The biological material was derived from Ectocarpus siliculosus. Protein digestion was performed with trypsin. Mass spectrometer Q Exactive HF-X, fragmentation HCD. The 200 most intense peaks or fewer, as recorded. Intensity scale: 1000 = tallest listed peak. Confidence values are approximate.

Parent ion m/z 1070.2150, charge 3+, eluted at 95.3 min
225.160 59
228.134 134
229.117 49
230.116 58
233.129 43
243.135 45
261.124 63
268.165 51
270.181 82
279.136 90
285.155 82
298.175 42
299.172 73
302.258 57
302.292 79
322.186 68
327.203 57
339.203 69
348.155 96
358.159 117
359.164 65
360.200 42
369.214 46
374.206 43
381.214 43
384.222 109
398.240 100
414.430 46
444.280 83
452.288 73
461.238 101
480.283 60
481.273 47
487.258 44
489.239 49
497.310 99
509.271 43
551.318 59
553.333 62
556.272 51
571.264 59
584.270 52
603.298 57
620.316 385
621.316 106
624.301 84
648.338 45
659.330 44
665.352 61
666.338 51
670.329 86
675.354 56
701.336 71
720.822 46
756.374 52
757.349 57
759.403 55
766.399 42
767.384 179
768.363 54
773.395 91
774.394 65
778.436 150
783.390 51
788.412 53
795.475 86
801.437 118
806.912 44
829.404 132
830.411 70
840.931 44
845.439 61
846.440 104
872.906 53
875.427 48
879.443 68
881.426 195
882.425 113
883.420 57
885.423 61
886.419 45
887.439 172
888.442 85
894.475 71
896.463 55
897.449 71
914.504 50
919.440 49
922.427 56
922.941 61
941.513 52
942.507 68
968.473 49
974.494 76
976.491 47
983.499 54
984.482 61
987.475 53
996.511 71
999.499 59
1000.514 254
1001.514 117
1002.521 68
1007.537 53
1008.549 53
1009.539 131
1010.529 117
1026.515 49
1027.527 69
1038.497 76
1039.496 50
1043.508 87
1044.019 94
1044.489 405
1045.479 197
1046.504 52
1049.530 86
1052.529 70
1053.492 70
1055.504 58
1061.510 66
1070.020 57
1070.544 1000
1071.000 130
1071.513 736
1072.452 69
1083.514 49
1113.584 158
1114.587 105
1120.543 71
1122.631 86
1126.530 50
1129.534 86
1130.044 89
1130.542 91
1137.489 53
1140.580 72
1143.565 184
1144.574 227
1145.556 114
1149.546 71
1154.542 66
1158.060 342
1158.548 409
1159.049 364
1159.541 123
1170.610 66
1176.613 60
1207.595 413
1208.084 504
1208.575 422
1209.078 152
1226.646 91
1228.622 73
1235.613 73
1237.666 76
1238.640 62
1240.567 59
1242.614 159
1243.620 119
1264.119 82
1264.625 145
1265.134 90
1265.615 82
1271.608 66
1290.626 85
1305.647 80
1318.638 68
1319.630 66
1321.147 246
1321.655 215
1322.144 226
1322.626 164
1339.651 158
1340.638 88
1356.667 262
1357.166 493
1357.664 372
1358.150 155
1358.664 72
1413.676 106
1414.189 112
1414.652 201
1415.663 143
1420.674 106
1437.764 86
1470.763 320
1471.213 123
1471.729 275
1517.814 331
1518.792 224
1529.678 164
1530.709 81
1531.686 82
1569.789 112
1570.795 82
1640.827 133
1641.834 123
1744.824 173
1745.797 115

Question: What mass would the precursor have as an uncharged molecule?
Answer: The expression (m/z − 1.00728) × 3 evaluates to 3207.623 Da.

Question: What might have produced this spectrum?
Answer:
1) GLVNLANIVGGDLEVSKDGDVVYNFPSNFR (high)

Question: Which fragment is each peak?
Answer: y25^2+ M+1 1357.17, y22^2+ 1207.60, y8 1044.49, y5 620.32, y25^2+ M+2 1357.66, y21^2+ 1158.06, y25^2+ 1356.67, y24^2+ 1321.15, y9 M+1 1144.57, y24^2+ M+1 1321.66, y12 1414.65, y7 881.43, y9 1143.57, y6 767.38, y15 1744.82, y13 1529.68, y10 1242.61, y11-H2O 1339.65, b8-NH3 778.44, y23^2+ M+1 1264.63, y12 M+1 1415.66, y14^2+ 829.40, y10 M+1 1243.62, int(DLE) 358.16, y7 M+1 882.43, b4 384.22, y5 M+1 621.32, int(VNLA) 398.24, b5 497.31, y18^2+ M+1 1044.02, y20^2+ M+2 1130.54, y23^2+ M+2 1265.13, y20^2+ M+1 1130.04, y18^2+ 1043.51, b8 795.48, y11-H2O^2+ 670.33, y20^2+ 1129.53, b3 270.18, y23^2+ 1264.12, int(NLA) 299.17, y20-H2O^2+ 1120.54, y21-NH3^2+ 1149.55, y2 322.19, b7-NH3 665.35, b5-NH3 480.28, b6-NH3 551.32, int(LVN) 327.20, y5-NH3 603.30, y15^2+ 872.91, y9-NH3 1126.53